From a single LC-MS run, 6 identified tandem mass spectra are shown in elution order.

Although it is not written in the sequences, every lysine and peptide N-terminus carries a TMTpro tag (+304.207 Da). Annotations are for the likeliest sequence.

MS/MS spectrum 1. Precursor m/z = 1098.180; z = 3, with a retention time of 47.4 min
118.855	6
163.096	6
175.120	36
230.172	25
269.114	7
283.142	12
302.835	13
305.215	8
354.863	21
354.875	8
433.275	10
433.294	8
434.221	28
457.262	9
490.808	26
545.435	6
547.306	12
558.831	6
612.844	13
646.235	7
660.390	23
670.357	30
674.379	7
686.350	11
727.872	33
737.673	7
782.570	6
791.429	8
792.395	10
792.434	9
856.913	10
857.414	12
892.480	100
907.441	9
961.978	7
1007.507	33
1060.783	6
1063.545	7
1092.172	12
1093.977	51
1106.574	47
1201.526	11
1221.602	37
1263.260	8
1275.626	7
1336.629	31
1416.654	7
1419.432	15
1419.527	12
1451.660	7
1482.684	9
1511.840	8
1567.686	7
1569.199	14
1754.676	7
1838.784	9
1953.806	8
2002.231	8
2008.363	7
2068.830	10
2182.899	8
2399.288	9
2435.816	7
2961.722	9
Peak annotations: [(175.12, "y1+"), (434.22, "y3+"), (547.31, "y4+"), (660.39, "y5+"), (791.43, "y6+"), (892.48, "y7+"), (1007.51, "y8+"), (1106.57, "y9+"), (1221.60, "y10+"), (1336.63, "y11+"), (1451.66, "y12+"), (1838.78, "y15+"), (1953.81, "y16+"), (2068.83, "y17+"), (433.28, "b1+"), (433.29, "b2++"), (490.81, "b3++"), (612.84, "b5++"), (670.36, "b6++"), (727.87, "b7++"), (792.40, "b8++"), (856.91, "b9++"), (1093.98, "b13++"), (1092.17, "parent-H2O+++"), (305.22, "intact tag"), (857.41, "b9++ M+1")]
Possible sequences: {"QKDEDDDEEEDDDVDTMLIMQR": 0.99}

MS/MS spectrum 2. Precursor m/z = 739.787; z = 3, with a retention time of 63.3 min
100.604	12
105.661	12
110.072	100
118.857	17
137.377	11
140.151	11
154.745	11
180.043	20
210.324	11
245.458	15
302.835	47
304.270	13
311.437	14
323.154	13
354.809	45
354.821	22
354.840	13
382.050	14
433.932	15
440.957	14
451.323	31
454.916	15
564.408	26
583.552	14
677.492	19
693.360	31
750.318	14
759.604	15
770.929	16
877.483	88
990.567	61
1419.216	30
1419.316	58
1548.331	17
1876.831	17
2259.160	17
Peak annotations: [(451.32, "y1+"), (564.41, "y2+"), (677.49, "y3+"), (693.36, "b3+"), (877.48, "b5+"), (990.57, "b6+"), (770.93, "b11++"), (110.07, "immonium H")]
Possible sequences: {"QEMIAIHSVNLLLK": 0.90}

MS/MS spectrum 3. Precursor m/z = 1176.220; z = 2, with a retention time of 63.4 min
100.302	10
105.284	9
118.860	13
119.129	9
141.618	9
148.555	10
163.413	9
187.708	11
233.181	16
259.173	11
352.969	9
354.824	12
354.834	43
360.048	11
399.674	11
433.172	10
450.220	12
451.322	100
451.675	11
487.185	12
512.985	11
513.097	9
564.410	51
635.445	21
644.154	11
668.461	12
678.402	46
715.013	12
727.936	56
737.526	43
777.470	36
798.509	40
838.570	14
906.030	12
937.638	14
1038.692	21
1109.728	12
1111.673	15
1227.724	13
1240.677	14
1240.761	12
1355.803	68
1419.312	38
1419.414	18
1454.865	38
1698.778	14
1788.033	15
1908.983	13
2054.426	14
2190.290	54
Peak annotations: [(451.32, "y1+"), (564.41, "y2+"), (635.45, "y3+"), (798.51, "y4+"), (1111.67, "y7+"), (737.53, "b1+"), (838.57, "b2+"), (937.64, "b3+"), (1038.69, "b4+"), (1109.73, "b5+"), (1240.76, "b6+"), (1355.80, "b7+"), (678.40, "b7++"), (1454.87, "b8+"), (727.94, "b8++"), (777.47, "b9++"), (1788.03, "b11+")]
Possible sequences: {"KTVTAMDVVYALK": 0.99}

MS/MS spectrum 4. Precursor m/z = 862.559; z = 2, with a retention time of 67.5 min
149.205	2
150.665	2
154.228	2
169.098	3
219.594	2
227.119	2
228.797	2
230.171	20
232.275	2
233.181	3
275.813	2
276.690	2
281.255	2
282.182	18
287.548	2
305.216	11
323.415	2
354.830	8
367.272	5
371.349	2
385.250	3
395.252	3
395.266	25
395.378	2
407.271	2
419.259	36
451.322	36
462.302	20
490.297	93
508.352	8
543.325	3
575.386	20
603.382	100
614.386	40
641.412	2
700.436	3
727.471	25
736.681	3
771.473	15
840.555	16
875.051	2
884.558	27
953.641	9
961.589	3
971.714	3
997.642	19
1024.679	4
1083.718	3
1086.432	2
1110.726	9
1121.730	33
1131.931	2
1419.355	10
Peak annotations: [(451.32, "y1+"), (614.39, "y2+"), (727.47, "y3+"), (840.56, "y4+"), (953.64, "y5+"), (1024.68, "y6+"), (1121.73, "y7+"), (419.26, "b1+"), (490.30, "b2+"), (603.38, "b3+"), (700.44, "b4+"), (771.47, "b5+"), (884.56, "b6+"), (997.64, "b7+"), (1110.73, "b8+"), (462.30, "a2+"), (575.39, "a3+"), (169.10, "internal-PA"), (282.18, "internal-ALP"), (395.27, "internal-LPAL"), (508.35, "internal-PALLI"), (305.22, "intact tag")]
Possible sequences: {"NALPALLIYK": 0.99}

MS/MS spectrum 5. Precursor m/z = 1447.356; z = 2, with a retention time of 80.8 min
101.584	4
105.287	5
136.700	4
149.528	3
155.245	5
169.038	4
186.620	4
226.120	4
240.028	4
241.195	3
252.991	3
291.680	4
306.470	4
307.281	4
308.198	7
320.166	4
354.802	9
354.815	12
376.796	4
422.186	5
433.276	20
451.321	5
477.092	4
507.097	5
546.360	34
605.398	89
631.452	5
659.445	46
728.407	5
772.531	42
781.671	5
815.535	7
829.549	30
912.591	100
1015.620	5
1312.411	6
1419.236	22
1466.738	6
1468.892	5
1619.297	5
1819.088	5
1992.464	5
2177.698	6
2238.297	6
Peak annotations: [(451.32, "y1+"), (605.40, "y3+"), (815.54, "y5+"), (912.59, "y6+"), (433.28, "b1+"), (546.36, "b2+"), (659.45, "b3+"), (772.53, "b4+"), (829.55, "b5+"), (631.45, "a3+"), (226.12, "internal-PGA"), (308.20, "internal-LPP")]
Possible sequences: {"QILLGPNTGLSGGMPGALPPLPGK": 0.90}

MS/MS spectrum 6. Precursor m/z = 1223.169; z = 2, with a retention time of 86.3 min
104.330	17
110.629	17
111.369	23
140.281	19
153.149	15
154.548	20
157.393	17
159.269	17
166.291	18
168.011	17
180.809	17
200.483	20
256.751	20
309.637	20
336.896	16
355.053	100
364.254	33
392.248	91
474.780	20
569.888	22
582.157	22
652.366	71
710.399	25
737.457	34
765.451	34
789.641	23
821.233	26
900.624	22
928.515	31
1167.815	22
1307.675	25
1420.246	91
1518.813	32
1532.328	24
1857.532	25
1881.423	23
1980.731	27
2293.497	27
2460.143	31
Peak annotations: [(1307.68, "y12+"), (392.25, "b1+"), (652.37, "b3+"), (765.45, "b4+"), (928.52, "b5+"), (364.25, "a1+"), (737.46, "a4+")]
Possible sequences: {"SPYLYPLYGLGELPQGFAR": 0.90}

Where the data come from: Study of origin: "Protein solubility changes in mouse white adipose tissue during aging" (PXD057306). Sample origin: Mus musculus. The study examines how protein solubility (the insoluble proteome) changes in mouse white adipose tissue with aging. Soluble and insoluble tissue fractions were labeled with 18-plex TMT, pooled into one mix, and analyzed as a series of basic pH reverse phase fractions. Conditions of this sample: run type: fraction series; material: white adipose tissue; fraction: basic pH reverse phase fraction 12. Digestion enzyme: trypsin. The peptide ions were fragmented by HCD; the mass spectrometer was Q Exactive HF.